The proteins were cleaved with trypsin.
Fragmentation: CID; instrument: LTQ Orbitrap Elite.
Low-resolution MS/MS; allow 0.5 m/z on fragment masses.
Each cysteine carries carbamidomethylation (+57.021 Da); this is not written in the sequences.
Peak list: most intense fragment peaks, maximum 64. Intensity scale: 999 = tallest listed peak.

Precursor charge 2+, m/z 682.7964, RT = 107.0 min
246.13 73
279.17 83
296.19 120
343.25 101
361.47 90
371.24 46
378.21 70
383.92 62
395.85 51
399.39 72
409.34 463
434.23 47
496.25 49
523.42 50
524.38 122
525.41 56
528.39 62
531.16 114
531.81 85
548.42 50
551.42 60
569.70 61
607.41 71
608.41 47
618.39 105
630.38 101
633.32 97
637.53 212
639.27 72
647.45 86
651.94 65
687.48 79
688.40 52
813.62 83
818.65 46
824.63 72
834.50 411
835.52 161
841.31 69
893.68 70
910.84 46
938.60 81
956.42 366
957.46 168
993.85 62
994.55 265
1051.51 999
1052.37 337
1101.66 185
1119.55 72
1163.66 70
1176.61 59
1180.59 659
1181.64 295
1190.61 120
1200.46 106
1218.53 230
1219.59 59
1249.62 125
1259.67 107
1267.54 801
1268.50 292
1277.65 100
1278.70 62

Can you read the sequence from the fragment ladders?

The precursor appears at m/z 682.7964 with charge 2+; its neutral mass is 1363.578 Da.

Reading the y ions from the C-terminus, with water plus a proton (19.018) as the start:
y2 246.13: +227.11 = possibly A + R, or K/Q + V, or L/I + N
y3 409.34: +163.21 = Y
y4 524.38: +115.04 = D
y5 687.48: +163.10 = Y
y6 834.50: +147.02 = F
y7 994.55: +160.05 = C(+57.02)
y8 1051.51: +56.96 = G
y9 1180.59: +129.08 = E
y10 1267.54: +86.95 = S
Gap between the last y ion and the whole peptide (MH+): 97.05 = P

Series: b; read from: N-terminus; start: a proton (1.007):
b(n) 371.24: +370.23 = a gap that this step does not resolve
b(n) 531.16: +159.92 = C(+57.02)
b(n) 841.31: +310.15 = possibly F + Y, or M(+15.99) + Y
b(n) 956.42: +115.11 = D
b(n) 1119.55: +163.13 = Y
b(n) 1218.53: +98.98 = V
From the final b ion to the full peptide (MH+, water subtracted): 128.04 = K/Q

We match the spectrum to PSEGCFYDYVK, calculated mass 1363.575 Da. The masses do not tell K from Q, so that choice is not read from the ladders.

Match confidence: near certain, 99%
Ion assignments: y2 246.13, b3-H2O 296.19, a4 343.25, b4 371.24, y3 409.34, y4 524.38, y4 M+1 525.41, b5 531.16, y5 687.48, y6 834.50, y6 M+1 835.52, b7 841.31, b8 956.42, b8 M+1 957.46, y7 994.55, y8 1051.51, y8 M+1 1052.37, b9 1119.55, y9 1180.59, y9 M+1 1181.64, b10-H2O 1200.46, b10 1218.53, b10 M+1 1219.59, y10-H2O 1249.62, y10 1267.54, y10 M+1 1268.50